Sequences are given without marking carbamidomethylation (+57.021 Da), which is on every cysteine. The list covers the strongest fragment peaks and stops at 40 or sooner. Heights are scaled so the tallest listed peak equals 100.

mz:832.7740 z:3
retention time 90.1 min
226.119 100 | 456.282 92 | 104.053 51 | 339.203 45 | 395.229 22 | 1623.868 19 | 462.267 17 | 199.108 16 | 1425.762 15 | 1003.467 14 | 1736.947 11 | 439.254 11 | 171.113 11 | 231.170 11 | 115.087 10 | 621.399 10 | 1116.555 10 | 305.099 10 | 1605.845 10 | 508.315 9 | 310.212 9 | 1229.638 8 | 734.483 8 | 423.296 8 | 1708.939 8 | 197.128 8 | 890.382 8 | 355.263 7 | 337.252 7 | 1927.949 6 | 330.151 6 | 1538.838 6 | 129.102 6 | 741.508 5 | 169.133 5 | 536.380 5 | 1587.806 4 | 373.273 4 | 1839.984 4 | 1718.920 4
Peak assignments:
- y4, 456.282
- immonium M, 104.053
- int. IPQ, 339.203
- int. PTPV, 395.229
- y4-NH3, 439.254
- y2, 231.170
- int. PTPVIL, 621.399
- b2, 305.099
- int. PTPVI, 508.315
- int. PVI, 310.212
- int. PVIL, 423.296
- b18, 1927.949
- int. MPT, 330.151
- int. PVILL, 536.380
Top candidate: (ac)-MMPTPVILLKEGTDSSQGIPQLV - about even
Observed mass: 2495.300 Da

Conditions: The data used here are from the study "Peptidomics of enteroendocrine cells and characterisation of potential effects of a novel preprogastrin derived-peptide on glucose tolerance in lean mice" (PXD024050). Organism(s): Mus musculus. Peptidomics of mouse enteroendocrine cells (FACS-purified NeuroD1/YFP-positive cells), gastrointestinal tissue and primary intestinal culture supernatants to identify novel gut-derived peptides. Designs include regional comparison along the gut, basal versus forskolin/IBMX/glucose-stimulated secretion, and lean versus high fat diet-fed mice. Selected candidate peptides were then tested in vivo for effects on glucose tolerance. These peptides were analyzed without prior protease digestion. MS used: Q Exactive.